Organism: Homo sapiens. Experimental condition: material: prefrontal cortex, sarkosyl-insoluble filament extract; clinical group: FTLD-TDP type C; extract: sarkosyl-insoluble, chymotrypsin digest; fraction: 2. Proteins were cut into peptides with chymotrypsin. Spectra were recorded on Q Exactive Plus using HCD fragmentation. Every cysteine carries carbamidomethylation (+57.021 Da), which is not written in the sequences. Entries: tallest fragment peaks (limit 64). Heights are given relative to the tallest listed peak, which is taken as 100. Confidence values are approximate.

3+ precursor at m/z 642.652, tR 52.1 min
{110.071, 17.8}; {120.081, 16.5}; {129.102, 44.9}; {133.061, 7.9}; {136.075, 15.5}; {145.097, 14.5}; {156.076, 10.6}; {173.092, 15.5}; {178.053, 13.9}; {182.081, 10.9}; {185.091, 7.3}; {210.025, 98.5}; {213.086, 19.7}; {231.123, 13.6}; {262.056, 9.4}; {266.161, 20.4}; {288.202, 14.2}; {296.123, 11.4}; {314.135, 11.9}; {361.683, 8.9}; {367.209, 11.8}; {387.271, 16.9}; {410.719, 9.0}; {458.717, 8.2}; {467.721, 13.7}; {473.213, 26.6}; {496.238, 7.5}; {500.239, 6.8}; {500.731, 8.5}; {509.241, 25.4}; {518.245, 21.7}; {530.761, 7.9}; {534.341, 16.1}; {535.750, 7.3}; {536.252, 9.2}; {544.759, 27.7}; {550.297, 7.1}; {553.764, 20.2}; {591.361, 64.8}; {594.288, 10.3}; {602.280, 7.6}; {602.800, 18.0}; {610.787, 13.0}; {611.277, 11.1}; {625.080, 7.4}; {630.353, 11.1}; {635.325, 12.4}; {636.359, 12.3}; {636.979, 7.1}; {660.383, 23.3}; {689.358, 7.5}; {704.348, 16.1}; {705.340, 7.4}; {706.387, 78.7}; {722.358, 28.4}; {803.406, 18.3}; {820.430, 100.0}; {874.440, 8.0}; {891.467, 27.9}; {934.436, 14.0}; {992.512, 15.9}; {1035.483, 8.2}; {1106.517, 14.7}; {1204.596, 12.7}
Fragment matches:
ion	m/z
y7	820.430
y6	706.387
y5	591.361
b7	722.358
y8	891.467
b11-H2O^2	544.759
b10-H2O^2	509.241
b10^2	518.245
b2	266.161
b11^2	553.764
PD internal	213.086
y7-NH3	803.406
y11^2	602.800
H immonium	110.071
y3	387.271
F immonium	120.081
b7-H2O	704.348
y4	534.341
y9	992.512
TA internal	173.092
b11	1106.517
TA-CO internal	145.097
y2	288.202
b9	934.436
b9^2	467.721
b12^2	610.787
y11	1204.596
b6	635.325
PDT internal	314.135
b3	367.209
PDT-H2O internal	296.123
y11-NH3^2	594.288
y7^2	410.719
b7^2	361.683
b10	1035.483
b9-H2O^2	458.717
y8-NH3	874.440
y6-NH3	689.358
SP internal	185.091
precursor-NH3^3	636.979
Proposed peptide: KHTGPNSPDTANDGFVRL
Assignment confidence: firm
Mods: none
Elemental formula: C82H128N26O28
Theoretical neutral mass: 1924.9391 Da
Intensity explained: 68%
Cleavages seen: 12 of 17
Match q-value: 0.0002
Residues the ladder does not order: K1-H2, G4-N6, P8-D9, R17-L18